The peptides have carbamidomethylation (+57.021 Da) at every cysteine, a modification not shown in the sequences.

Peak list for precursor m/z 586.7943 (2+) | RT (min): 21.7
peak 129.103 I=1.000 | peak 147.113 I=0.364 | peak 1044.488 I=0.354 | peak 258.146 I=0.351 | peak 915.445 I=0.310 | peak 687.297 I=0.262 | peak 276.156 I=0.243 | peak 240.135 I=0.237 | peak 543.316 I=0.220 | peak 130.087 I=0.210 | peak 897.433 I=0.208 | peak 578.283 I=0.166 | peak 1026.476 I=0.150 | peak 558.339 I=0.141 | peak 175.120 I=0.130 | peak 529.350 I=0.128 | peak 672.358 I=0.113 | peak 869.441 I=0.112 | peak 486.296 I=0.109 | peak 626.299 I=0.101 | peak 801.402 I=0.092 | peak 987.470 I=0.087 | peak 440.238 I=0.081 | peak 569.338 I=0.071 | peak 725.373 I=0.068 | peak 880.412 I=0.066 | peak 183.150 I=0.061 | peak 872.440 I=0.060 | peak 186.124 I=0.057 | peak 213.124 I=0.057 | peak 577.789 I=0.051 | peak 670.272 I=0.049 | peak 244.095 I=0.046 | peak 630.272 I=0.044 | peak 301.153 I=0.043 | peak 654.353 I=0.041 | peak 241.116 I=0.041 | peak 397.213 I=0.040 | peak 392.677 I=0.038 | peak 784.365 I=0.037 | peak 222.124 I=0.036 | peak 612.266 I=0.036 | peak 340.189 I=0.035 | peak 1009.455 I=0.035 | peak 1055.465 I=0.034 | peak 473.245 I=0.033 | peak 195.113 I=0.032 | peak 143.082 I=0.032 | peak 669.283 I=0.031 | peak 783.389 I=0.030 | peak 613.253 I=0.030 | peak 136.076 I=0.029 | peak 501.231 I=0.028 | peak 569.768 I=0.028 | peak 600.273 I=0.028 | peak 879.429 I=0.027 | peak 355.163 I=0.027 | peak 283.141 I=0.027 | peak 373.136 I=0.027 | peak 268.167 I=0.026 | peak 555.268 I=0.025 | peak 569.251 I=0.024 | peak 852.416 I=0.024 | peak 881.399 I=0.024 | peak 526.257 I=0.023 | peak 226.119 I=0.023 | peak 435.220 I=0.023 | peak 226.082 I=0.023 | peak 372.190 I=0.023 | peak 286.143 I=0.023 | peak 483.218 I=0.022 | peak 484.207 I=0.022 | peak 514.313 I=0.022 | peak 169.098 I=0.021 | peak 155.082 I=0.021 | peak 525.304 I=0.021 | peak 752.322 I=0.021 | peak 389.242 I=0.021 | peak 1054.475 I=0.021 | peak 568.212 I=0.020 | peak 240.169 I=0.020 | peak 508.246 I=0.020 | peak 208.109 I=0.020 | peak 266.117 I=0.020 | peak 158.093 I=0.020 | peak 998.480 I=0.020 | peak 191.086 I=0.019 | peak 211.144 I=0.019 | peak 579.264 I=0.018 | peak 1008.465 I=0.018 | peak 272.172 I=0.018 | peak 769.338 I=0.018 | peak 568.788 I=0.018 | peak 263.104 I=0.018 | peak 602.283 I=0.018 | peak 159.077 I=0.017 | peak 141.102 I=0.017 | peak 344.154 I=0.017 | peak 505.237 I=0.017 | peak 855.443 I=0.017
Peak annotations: y1-H2O+ 129.10 | y1-NH3+ 130.09 | y1+ 147.11 | int. GP 155.08 | int. PI-CO 183.15 | int. PI 211.14 | int. EN-H2O 226.08 | b2-H2O+ 240.14 | b2-NH3+ 241.12 | int. EN 244.10 | b2+ 258.15 | int. GPI 268.17 | y2+ 276.16 | int. PIE 340.19 | b6++ 344.15 | b3-NH3+ 355.16 | b3+ 372.19 | int. ENE 373.14 | y3+ 389.24 | b7++ 392.68 | int. EGPI 397.21 | b4-H2O+ 483.22 | b4-NH3+ 484.21 | y4+ 486.30 | b4+ 501.23 | y5-H2O+ 525.30 | y5+ 543.32 | prec-H2O++ 577.79 | prec-NH3++ 578.28 | a5+ 602.28 | b5-H2O+ 612.27 | b5-NH3+ 613.25 | b5+ 630.27 | y6-H2O+ 654.35 | b6-H2O+ 669.28 | b6-NH3+ 670.27 | y6+ 672.36 | b6+ 687.30 | y7-H2O+ 783.39 | y7+ 801.40 | a8+ 869.44 | b8-H2O+ 879.43 | b8-NH3+ 880.41 | b8+ 897.43 | y8+ 915.45 | a9+ 998.48 | b9-H2O+ 1008.47 | b9-NH3+ 1009.46 | b9+ 1026.48 | y9+ 1044.49
Leading candidate: KENEEGPIEK
Est. probability: 0.99
PTMs: none | Calculated monoisotopic mass: 1171.5721 Da | Intensity explained: 74% | Bonds covered: 9 of 9 | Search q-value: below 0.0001 | Protein: FK506-binding protein (FKBP45, Q4JI71) | Species: Bombyx mori

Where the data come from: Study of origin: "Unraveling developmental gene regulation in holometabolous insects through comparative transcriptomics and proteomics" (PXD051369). Organism of origin: Bombyx mori. Sample conditions: material: whole animal; time: pupa, day 3 post-pupation; stage: pupa. Proteins were digested with trypsin. Instrument: Orbitrap Exploris 480; fragmentation: HCD.